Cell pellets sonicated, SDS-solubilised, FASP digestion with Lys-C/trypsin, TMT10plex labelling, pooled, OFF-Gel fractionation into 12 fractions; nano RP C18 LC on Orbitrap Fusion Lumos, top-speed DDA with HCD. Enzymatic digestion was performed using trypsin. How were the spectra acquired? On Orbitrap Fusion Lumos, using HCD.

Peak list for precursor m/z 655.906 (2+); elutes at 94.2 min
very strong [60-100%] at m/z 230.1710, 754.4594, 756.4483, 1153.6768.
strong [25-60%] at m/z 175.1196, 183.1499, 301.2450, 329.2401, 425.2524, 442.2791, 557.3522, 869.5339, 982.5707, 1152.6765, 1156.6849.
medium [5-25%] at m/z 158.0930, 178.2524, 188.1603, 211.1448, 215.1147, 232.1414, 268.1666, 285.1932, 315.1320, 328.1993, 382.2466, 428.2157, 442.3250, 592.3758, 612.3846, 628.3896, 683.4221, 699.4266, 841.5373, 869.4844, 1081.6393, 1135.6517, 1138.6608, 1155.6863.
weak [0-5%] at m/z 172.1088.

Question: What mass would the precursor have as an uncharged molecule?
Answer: 1309.797 Da, from (m/z − 1.00728) × 2.

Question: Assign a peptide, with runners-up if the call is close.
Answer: [TMT6plex]-VIDAAGLPLGR
Probability correct: 99%

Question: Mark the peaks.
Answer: 158.0930: y1-NH3; 175.1196: y1; 183.1499: internal LP-CO; 211.1448: internal LP; 215.1147: y2-NH3; 230.1710: whole tag; 232.1414: y2; 268.1666: internal GLP; 301.2450: a1; 315.1320: internal DAAG; 328.1993: y3-NH3; 329.2401: b1; 425.2524: y4-NH3; 442.2791: y4; 442.3250: b2; 557.3522: b3; 612.3846: y6; 628.3896: b4; 683.4221: y7; 699.4266: b5; 754.4594: y8; 756.4483: b6; 841.5373: a7; 869.4844: y9; 869.5339: b7; 982.5707: y10

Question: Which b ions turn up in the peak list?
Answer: b1, b2, b3, b4, b5, b6 and b7.

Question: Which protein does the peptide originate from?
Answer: Large ribosomal subunit protein uL13 (rplM, B8FW04), residues 17 to 27.